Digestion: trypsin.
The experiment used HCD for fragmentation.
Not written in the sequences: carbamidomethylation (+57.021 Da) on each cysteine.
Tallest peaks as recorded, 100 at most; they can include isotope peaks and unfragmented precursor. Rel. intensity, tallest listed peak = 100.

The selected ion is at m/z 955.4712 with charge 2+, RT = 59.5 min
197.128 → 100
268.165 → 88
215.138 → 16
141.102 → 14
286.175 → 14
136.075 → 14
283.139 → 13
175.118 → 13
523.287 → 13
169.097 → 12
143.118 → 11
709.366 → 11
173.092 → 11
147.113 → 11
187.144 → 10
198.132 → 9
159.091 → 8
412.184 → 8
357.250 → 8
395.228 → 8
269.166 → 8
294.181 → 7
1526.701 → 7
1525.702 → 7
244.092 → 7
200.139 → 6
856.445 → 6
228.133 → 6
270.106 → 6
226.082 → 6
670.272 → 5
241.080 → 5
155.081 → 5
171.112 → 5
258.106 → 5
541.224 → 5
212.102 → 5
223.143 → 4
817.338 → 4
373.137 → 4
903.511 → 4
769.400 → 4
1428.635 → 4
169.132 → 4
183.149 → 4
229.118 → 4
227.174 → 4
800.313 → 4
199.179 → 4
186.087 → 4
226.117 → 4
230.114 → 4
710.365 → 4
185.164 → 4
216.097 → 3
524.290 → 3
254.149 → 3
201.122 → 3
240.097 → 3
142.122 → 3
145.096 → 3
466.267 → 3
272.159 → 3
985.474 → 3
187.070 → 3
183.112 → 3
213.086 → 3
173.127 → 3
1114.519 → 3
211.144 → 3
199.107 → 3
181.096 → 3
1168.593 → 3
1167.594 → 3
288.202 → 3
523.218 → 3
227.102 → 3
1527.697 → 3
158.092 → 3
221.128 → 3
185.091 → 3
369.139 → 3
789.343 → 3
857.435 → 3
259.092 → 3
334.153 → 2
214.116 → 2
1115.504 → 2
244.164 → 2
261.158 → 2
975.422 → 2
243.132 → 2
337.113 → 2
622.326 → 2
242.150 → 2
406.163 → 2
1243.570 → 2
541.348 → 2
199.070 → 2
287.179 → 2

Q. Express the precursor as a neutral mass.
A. It comes to 1908.928 Da, via (m/z − 1.00728) × 2.

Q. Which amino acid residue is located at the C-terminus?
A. K, lysine.

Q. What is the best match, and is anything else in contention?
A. ITAVPANEEEFWGATFK
Posterior probability: 0.99

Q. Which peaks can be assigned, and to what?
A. 141.102 -> PA-CO internal, 143.118 -> AV-CO internal, 145.096 -> TA-CO internal, 147.113 -> y(1), 155.081 -> TA-H2O internal, 158.092 -> AN-CO internal, 159.091 -> W immonium, 169.097 -> PA internal, 171.112 -> AV internal, 173.092 -> TA internal, 186.087 -> AN internal, 187.144 -> a(2), 197.128 -> b(2)-H2O, 198.132 -> b(2)-H2O M+1, 212.102 -> GAT-H2O internal, 215.138 -> b(2), 216.097 -> NE-CO internal, 226.082 -> NE-H2O internal, 230.114 -> GAT internal, 241.080 -> EE-H2O internal, 244.092 -> NE internal, 254.149 -> TAV-H2O internal, 259.092 -> EE internal, 268.165 -> b(3)-H2O, 269.166 -> b(3)-H2O M+1, 272.159 -> TAV internal, 283.139 -> PAN internal, 286.175 -> b(3), 287.179 -> b(3) M+1, 294.181 -> y(2), 334.153 -> FW internal, 373.137 -> NEE internal, 395.228 -> y(3), 406.163 -> EEF internal, 412.184 -> PANE internal, 466.267 -> y(4), 523.287 -> y(5), 524.290 -> y(5) M+1, 541.224 -> PANEE internal, 670.272 -> PANEEE internal, 709.366 -> y(6), 710.365 -> y(6) M+1, 985.474 -> y(8), 1114.519 -> y(9), 1243.570 -> y(10), 1428.635 -> y(12), 1525.702 -> y(13), 1526.701 -> y(13) M+1, 1527.697 -> y(13) M+2

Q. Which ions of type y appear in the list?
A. y1, y2, y3, y4, y5, y6, y8, y9, y10, y12 and y13.

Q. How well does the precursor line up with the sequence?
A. Calculated m/z 955.4702 implies an error of +1.1 ppm.

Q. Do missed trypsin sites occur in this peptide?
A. It has none.

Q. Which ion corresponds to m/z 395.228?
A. The peak at m/z 395.228 is the ion y(3), which here means the last 3 residues (TFK), charge 1+.